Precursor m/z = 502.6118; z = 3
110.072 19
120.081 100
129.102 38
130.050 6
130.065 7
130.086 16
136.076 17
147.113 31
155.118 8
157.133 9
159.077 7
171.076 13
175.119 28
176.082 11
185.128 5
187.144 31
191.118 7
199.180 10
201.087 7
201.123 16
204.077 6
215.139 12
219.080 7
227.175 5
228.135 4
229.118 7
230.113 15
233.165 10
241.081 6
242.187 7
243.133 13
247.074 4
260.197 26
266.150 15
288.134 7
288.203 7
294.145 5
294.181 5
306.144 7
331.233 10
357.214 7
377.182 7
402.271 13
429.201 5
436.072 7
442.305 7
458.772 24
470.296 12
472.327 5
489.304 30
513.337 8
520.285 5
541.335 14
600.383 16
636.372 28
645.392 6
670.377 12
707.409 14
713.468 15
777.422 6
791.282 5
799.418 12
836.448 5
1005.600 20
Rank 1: KIDIAEEAFSAALK [firm]
Mods: none | Chemical formula: C68H112N16O22 | Calculated mass: 1504.8137 Da | Mass error: -0.1 ppm | Measured neutral mass: 1504.814 Da | Termini: one end was not made by the enzyme | Residues whose order the peaks leave open: K1-I2
Annotated peaks: 147.11: y1, 260.20: y2, 331.23: y3, 402.27: y4, 489.30: y5, 636.37: y6, 707.41: y7, 836.45: y8, 242.19: b2, 357.21: b3, 470.30: b4, 541.34: b5, 670.38: b6, 799.42: b7, 129.10: y1-H2O, 130.09: y1-NH3, 442.31: a4, 513.34: a5, 230.11: int(SAA), 288.13: int(AFS-H2O), 306.14: int(AFS), 377.18: int(AFSA), 429.20: int(DIAE), 120.08: F immonium

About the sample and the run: The study's record names Spodoptera frugiperda and Trichoplusia ni. The proteins had been digested by trypsin. Peaks come from MaxQuant's processed lists, in which most multiply charged fragments are given as 1+.